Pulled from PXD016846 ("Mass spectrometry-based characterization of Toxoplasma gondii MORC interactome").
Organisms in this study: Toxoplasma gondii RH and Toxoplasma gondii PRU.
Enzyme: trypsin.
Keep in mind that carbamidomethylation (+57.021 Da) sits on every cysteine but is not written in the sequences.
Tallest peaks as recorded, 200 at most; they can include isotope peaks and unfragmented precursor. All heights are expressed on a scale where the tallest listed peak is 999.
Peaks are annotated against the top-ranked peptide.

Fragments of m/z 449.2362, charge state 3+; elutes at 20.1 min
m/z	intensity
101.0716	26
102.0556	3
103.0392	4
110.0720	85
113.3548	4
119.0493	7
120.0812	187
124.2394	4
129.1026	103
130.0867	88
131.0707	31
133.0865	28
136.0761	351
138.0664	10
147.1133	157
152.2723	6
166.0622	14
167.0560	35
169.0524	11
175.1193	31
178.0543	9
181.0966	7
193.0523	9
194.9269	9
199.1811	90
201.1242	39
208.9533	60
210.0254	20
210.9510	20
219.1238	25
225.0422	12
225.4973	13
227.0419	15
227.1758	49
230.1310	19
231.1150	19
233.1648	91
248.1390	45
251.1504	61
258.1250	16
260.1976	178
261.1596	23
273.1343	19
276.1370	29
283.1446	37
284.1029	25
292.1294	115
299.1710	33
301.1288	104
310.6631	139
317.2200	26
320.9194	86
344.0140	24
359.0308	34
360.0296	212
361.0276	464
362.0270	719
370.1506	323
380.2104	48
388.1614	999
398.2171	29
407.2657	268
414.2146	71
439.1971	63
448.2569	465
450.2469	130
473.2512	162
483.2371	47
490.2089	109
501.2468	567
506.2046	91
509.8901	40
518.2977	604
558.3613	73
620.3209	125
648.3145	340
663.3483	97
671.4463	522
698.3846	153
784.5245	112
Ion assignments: 101.0716 = imm(Q) | 110.0720 = imm(H) | 120.0812 = imm(F) | 129.1026 = y1-H2O | 130.0867 = y1-NH3 | 136.0761 = imm(Y) | 147.1133 = y1 | 233.1648 = int(IF-CO) | 248.1390 = int(QF-CO) | 251.1504 = int(HI) | 260.1976 = y2 | 261.1596 = int(IF) | 273.1343 = int(YH-CO) | 276.1370 = int(QF) | 292.1294 = int(YQ) | 301.1288 = int(YH) | 370.1506 = b3-H2O | 388.1614 = b3 | 398.2171 = int(HIF) | 407.2657 = y3 | 414.2146 = int(YHI) | 439.1971 = int(FYQ) | 473.2512 = a4 | 483.2371 = b4-H2O | 501.2468 = b4 | 518.2977 = y4-NH3 | 620.3209 = a5 | 648.3145 = b5 | 698.3846 = y5
What it could be: {"SYHIFYQFLK": 0.99}
Molecular formula: C68H92N14O15
Mass error: +0.1 ppm
Protein: Myosin D (BN1205_049730, B6KC84)
Protein positions: 284-293
Species: Toxoplasma gondii
Residues whose order the peaks leave open: S1-H3, Y6-Q7